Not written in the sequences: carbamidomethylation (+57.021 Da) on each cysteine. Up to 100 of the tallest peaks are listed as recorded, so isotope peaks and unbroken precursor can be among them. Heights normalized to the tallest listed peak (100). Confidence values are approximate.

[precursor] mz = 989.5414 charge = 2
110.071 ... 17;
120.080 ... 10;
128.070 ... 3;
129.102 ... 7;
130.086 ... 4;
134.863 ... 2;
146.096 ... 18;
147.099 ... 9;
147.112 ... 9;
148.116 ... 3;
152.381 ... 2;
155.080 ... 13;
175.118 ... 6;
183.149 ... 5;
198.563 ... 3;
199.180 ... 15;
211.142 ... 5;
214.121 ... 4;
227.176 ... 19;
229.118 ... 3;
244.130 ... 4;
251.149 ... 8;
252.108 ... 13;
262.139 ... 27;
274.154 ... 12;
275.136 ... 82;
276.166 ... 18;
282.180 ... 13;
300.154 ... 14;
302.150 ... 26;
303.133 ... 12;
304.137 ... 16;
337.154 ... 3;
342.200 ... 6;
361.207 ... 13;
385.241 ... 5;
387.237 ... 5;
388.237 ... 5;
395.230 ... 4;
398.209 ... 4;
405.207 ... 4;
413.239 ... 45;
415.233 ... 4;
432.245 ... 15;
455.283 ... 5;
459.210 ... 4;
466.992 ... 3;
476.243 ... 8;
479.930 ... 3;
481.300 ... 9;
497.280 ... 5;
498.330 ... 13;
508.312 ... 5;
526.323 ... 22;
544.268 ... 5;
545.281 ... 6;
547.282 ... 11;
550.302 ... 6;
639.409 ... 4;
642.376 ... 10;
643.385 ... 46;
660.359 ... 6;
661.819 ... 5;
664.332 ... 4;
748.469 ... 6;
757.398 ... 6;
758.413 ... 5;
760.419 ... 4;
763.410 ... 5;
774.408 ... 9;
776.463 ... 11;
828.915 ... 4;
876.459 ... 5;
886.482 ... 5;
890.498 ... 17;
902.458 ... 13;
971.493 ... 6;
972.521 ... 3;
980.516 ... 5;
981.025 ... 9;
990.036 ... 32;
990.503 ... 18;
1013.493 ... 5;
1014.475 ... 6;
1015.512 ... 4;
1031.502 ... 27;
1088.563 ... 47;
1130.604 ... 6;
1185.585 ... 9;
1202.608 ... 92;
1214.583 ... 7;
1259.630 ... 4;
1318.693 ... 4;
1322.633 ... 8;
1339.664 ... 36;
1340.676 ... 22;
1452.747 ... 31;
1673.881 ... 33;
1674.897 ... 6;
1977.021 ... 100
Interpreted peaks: {"175.118": "y1 +R", "276.166": "y2 +T", "405.207": "y3 +E", "476.243": "y4 +A", "547.282": "y5 +A", "660.359": "y6 +I", "774.408": "y7 +N", "902.458": "y8 +Q", "1088.563": "y10 +VS", "1202.608": "y11 +N", "1339.664": "y12 +H", "1452.747": "y13 +L", "876.459": "y16²⁺ +ADL", "227.176": "b2 +LL", "413.239": "b4 +AD", "526.323": "b5 +L", "639.409": "b6 +L", "776.463": "b7 +H", "890.498": "b8 +N", "1318.693": "b12", "459.210": "y4-NH3", "971.493": "y9-H2O", "1185.585": "y11-NH3", "1322.633": "y12-NH3", "661.819": "y12-NH3²⁺", "395.230": "b4-H2O", "508.312": "b5-H2O", "199.180": "a2", "385.241": "a4", "748.469": "a7", "980.516": "precursor-H2O²⁺", "981.025": "precursor-NH3²⁺", "229.118": "int DL", "251.149": "int LH", "252.108": "int HN", "300.154": "int LAD", "342.200": "int DLL", "110.071": "imm. H", "1340.676": "y12 isotope"}
Putative peptide: LLADLLHNVSQNIAAETR (prob. 99%)
Modifications: none
Formula: C85H144N26O28
Calculated mass: 1977.0643 Da
Share of listed intensity explained: 44%
Bonds covered: 14 of 17
Order taken from the database: A3-D4, V9-S10

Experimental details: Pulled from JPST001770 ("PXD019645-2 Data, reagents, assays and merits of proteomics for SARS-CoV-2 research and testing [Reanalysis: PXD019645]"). For digestion, trypsin was used. Acquisition instrument: Orbitrap Fusion Lumos.